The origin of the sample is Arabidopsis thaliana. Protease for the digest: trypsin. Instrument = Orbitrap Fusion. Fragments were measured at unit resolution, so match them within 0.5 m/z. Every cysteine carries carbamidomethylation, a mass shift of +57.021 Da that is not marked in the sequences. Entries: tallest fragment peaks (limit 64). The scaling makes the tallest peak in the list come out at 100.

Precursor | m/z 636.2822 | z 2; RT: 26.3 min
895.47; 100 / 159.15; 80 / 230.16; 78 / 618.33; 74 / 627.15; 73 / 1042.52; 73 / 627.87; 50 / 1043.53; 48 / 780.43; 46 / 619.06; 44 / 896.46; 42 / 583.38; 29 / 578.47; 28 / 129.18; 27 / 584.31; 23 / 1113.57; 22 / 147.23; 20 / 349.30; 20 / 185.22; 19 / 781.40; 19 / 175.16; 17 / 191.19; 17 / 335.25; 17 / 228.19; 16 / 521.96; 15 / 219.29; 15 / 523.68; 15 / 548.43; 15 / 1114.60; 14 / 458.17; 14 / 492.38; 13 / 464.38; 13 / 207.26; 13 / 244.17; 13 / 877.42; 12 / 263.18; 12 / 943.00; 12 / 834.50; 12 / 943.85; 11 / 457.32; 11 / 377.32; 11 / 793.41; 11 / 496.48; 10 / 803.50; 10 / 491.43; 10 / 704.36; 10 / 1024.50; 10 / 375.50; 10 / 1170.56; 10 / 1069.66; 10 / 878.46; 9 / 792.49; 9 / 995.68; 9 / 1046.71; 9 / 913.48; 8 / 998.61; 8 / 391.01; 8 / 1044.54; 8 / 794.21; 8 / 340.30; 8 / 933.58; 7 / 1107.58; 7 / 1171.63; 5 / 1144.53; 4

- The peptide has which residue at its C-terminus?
  K (lysine).

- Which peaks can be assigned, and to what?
  y1-H2O 129.18, y1 147.23, b2 159.15, b3 230.16, y3 335.25, y6++ 340.30, a4 349.30, b4 377.32, y7++ 391.01, y4 464.38, b5 492.38, y9++ 521.96, y5 578.47, prec-H2O++ 627.15, y7 780.43, y7 13C 781.40, y8-H2O 877.42, y8 895.47, y8 13C 896.46, y9-H2O 1024.50, y9 1042.52, y9 13C 1043.53, b11-H2O 1107.58, y10 1113.57, y10 13C 1114.60, y11 1170.56, y11 13C 1171.63

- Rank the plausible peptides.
  TGAFDTTNEGMK, secure